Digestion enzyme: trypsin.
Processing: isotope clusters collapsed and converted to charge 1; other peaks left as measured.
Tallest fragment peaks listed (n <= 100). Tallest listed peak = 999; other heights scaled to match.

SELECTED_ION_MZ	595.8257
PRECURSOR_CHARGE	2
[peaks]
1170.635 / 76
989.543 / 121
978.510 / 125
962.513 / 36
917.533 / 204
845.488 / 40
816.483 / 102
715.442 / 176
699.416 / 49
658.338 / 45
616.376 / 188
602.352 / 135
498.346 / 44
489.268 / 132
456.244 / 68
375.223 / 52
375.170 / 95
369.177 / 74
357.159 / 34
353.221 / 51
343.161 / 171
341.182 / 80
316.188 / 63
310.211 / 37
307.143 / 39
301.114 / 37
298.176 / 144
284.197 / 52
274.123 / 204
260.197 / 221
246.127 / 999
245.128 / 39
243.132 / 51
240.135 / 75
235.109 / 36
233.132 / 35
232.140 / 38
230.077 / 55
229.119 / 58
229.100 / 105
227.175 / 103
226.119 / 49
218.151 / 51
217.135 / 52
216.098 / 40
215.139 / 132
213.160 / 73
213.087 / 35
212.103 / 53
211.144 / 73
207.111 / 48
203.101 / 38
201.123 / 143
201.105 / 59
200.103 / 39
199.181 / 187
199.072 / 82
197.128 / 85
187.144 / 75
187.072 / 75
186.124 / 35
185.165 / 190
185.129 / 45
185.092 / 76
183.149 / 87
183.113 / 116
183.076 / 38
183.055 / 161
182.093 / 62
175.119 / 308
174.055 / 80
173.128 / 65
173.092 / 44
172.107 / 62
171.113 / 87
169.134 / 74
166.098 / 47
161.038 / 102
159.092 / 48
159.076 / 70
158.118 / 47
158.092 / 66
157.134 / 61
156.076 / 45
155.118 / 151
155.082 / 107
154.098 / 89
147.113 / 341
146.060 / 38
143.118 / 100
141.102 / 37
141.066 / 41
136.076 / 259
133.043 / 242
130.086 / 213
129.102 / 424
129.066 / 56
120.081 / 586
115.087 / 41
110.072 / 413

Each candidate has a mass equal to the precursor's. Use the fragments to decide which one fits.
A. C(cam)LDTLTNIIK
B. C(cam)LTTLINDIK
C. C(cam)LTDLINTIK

Pick B, C(cam)LTTLINDIK. Matched b and y ions by option: 4 for A, 10 for B and 6 for C.

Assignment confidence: confident, 99%
Assigned peaks:
- y1, 147.113
- y2, 260.197
- y3, 375.223
- y4, 489.268
- y5, 602.352
- y6, 715.442
- y7, 816.483
- y8, 917.533
- b2, 274.123
- b3, 375.170
- y1-18, 129.102
- y1-17, 130.086
- b3-18, 357.159
- a1, 133.043
- a2, 246.127
- int. LTT-18, 298.176
- int. LTT, 316.188
- int. IND, 343.161
- int. LIND, 456.244